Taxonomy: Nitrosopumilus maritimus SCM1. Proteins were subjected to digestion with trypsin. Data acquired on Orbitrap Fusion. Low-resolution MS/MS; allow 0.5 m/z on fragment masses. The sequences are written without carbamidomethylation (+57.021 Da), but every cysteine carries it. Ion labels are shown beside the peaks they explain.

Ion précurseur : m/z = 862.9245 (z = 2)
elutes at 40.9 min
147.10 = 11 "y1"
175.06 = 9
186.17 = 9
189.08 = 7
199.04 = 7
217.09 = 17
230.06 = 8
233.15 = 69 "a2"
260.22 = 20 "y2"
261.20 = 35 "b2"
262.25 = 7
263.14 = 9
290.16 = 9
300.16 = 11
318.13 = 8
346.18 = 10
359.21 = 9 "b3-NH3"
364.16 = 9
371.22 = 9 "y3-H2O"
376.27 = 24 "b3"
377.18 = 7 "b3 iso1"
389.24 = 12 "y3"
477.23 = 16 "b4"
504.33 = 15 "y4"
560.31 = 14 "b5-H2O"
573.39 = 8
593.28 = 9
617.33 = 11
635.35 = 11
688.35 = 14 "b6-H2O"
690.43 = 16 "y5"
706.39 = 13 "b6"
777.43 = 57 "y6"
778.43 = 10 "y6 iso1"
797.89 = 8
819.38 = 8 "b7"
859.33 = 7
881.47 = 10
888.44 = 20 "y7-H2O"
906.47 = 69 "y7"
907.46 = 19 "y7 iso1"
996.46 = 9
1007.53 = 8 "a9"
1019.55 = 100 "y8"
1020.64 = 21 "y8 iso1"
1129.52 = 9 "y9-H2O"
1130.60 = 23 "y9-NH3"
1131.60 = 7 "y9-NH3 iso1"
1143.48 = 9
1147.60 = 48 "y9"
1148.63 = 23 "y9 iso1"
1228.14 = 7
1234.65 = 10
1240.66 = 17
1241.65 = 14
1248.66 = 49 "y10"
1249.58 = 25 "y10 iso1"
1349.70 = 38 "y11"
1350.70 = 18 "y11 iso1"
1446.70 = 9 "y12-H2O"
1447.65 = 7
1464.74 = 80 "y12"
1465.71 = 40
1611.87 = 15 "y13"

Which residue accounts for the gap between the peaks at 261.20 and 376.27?
Peak-to-peak difference 115.07; matches aspartate (D), residue mass 115.03.

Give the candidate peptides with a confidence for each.
IFDTTQLESWDELK - 0.99

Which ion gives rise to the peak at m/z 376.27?
The ion at m/z 376.27 is b3, corresponding to the first 3 residues (IFD), charge 1+.

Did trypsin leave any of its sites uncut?
No.